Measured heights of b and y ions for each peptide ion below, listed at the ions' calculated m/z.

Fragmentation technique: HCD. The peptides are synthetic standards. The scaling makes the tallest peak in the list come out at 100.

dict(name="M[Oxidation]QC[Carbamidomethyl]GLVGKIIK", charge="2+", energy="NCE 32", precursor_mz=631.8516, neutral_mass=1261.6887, mz_values=[147.113, 260.197, 276.101, 373.281, 436.132, 445.715, 493.153, 494.305, 501.376, 502.257, 558.397, 606.237, 657.466, 705.306, 762.327, 770.550, 827.571, 890.422, 987.602, 1003.506, 1115.661, 1116.590], intensity_values=[100, 54, 61, 20, 30, 3, 11, 13, 7, 13, 53, 19, 40, 18, 5, 13, 64, 12, 83, 20, 4, 13], label=["y1", "y2", "b2", "y3", "b3", "b8++", "b4", "y9++", "y4", "b9++", "y5", "b5", "y6", "b6", "b7", "y7", "y8", "b8", "y9", "b9", "y10", "b10"])

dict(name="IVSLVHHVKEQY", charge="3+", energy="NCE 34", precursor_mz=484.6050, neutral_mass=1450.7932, mz_values=[182.081, 213.160, 300.192, 310.140, 402.206, 439.182, 443.269, 470.735, 520.270, 567.277, 576.812, 620.328, 635.867, 666.346, 669.862, 803.405, 940.464, 1039.532, 1152.616, 1239.648], intensity_values=[73, 97, 34, 37, 29, 7, 2, 97, 28, 50, 13, 100, 2, 30, 38, 61, 38, 10, 2, 1], label=["y1", "b2", "b3", "y2", "y6++", "y3", "b8++", "y7++", "y8++", "y4", "y9++", "y10++", "b11++", "y5", "y11++", "y6", "y7", "y8", "y9", "y10"])

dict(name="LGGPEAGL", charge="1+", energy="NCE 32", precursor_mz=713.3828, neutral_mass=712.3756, mz_values=[132.102, 171.113, 189.123, 228.134, 260.160, 325.187, 389.203, 454.230, 486.256, 525.267, 543.277, 582.288, 600.299], intensity_values=[3, 3, 9, 11, 9, 15, 5, 48, 98, 100, 58, 36, 21], label=["y1", "b2", "y2", "b3", "y3", "b4", "y4", "b5", "y5", "b6", "y6", "b7", "y7"])

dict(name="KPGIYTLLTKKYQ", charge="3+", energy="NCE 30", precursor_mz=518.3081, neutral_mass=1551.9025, mz_values=[226.155, 330.689, 334.192, 390.734, 396.261, 447.276, 497.800, 559.324, 579.332, 635.874, 660.372, 664.385, 667.377, 712.911, 773.456, 780.461, 886.540, 893.545, 994.593, 1157.656], intensity_values=[5, 3, 3, 7, 5, 3, 2, 9, 5, 5, 19, 19, 24, 100, 15, 15, 5, 6, 5, 3], label=["b2", "b6++", "y5++", "y6++", "b4", "y7++", "y8++", "b5", "y9++", "y10++", "b6", "y11++", "y5", "y12++", "b7", "y6", "b8", "y7", "y8", "y9"])

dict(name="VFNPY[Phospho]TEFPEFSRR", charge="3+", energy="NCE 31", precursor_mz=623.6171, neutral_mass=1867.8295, mz_values=[175.119, 247.144, 361.187, 396.212, 418.252, 469.746, 534.267, 565.320, 584.791, 706.306, 754.832, 791.416, 811.854, 885.388, 938.484], intensity_values=[5, 18, 6, 7, 1, 9, 6, 2, 17, 8, 100, 15, 38, 8, 4], label=["y1", "b2", "b3", "y6++", "y3", "y7++", "y8++", "y4", "y9++", "y10++", "y11++", "y6", "y12++", "y13++", "y7"])

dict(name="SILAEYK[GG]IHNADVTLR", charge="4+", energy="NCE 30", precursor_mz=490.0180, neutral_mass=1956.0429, mz_values=[175.119, 195.129, 201.123, 288.203, 314.207, 385.245, 389.251, 463.246, 481.928, 488.319, 519.788, 548.622, 586.316, 603.346, 640.857, 674.383, 677.350, 677.859, 722.389, 735.373, 786.910, 788.426, 822.429, 925.485, 1038.569], intensity_values=[18, 2, 54, 17, 12, 3, 42, 26, 8, 27, 24, 17, 14, 24, 44, 17, 3, 4, 93, 4, 90, 30, 100, 33, 17], label=["y1", "y3++", "b2", "y2", "b3", "b4", "y3", "y8++", "y11+++", "y4", "y9++", "y13+++", "y14+++", "y5", "y10++", "y6", "b6", "b11++", "y11++", "b12++", "y12++", "y7", "y13++", "y8", "y9"])